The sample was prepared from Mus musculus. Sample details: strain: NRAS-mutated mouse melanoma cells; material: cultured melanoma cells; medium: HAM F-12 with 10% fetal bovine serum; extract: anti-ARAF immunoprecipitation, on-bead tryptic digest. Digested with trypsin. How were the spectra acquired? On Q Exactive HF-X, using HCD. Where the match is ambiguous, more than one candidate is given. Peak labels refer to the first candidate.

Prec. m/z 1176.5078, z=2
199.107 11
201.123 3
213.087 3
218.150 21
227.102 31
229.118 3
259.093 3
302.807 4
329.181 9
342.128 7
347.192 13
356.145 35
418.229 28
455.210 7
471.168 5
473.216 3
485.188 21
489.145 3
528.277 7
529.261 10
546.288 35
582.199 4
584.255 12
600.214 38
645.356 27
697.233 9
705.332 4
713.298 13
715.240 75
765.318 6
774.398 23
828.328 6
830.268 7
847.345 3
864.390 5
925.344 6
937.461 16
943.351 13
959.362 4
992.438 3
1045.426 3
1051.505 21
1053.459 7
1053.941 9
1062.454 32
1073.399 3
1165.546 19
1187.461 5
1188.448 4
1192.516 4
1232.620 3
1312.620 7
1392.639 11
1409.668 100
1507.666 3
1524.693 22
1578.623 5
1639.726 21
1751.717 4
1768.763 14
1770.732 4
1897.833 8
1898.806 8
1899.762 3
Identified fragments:
- y2, 218.150
- y3, 347.192
- y4, 418.229
- y5, 546.288
- y6, 645.356
- y7, 774.398
- y8, 937.461
- y9, 1051.505
- y10, 1165.546
- y11, 1312.620
- y12, 1409.668
- y12²⁺, 705.332
- y13, 1524.693
- y14, 1639.726
- y15, 1768.763
- y18²⁺, 1062.454
- b2, 229.118
- b4, 455.210
- b5, 584.255
- b6, 713.298
- b7, 828.328
- b8, 943.351
- b13, 1578.623
- y3-H2O, 329.181
- y5-H2O, 528.277
- y5-NH3, 529.261
- y12-NH3, 1392.639
- y13-NH3, 1507.666
- y18-NH3²⁺, 1053.941
- b8-H2O, 925.344
- a2, 201.123
- int PE-CO, 199.107
- int DP, 213.087
- int PE, 227.102
- int EE, 259.093
- int DPE, 342.128
- int PEE, 356.145
- int PFNN, 473.216
- int PEEE, 485.188
- int EEDD, 489.145
- int PEEED, 600.214
- int PEEEDD, 715.240
- int PFNNYE, 765.318
Rank 1: LDPEEEDDPFNNYEVQAEAK (99%)
Mods: none
Formula: C101H146N24O41
Monoisotopic mass: 2351.0077 Da
Error: -2.8 ppm
Cleavages seen: 16 of 19
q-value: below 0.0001
Protein's organism: Mus musculus
Measured neutral mass: 2351.001 Da
Order not shown by the fragments: L1-D2, P3-E4, A19-K20